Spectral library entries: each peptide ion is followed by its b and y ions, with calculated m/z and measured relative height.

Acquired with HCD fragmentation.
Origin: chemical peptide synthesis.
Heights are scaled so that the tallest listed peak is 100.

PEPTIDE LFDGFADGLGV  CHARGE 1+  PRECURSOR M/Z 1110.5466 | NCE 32
175.108 [17] <y2>
261.160 [35] <b2>
288.192 [11] <y3>
345.213 [7] <y4>
376.187 [54] <b3>
433.208 [100] <b4>
460.240 [6] <y5>
531.277 [22] <y6>
580.277 [28] <b5>
651.314 [31] <b6>
766.341 [31] <b7>
823.362 [50] <b8>
936.446 [20] <b9>
993.468 [7] <b10>

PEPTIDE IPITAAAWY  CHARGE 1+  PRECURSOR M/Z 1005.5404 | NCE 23
211.144 [2] <b2>
324.228 [2] <b3>
368.160 [4] <y2>
425.276 [7] <b4>
439.198 [1] <y3>
496.313 [16] <b5>
510.235 [1] <y4>
567.350 [41] <b6>
581.272 [2] <y5>
638.387 [100] <b7>
682.320 [10] <y6>
824.466 [73] <b8>
892.456 [6] <y8>

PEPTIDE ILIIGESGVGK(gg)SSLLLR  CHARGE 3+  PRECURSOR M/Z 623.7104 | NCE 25
175.119 [4] <y1>
227.175 [53] <b2>
288.203 [2] <y2>
340.259 [18] <b3>
401.287 [3] <y3>
453.344 [3] <b4>
494.301 [5] <y8²⁺>
514.371 [2] <y4>
543.835 [1] <y9²⁺>
572.346 [3] <y10²⁺>
601.403 [4] <y5>
615.862 [7] <y11²⁺>
680.383 [5] <y12²⁺>
688.435 [11] <y6>
708.894 [68] <y13²⁺>
765.436 [79] <y14²⁺>
821.978 [100] <y15²⁺>
878.520 [15] <y16²⁺>
930.573 [2] <y7>
987.595 [12] <y8>
1086.663 [1] <y9>
1143.684 [3] <y10>
1230.716 [3] <y11>
1355.753 [1] <b13>
1416.781 [2] <y13>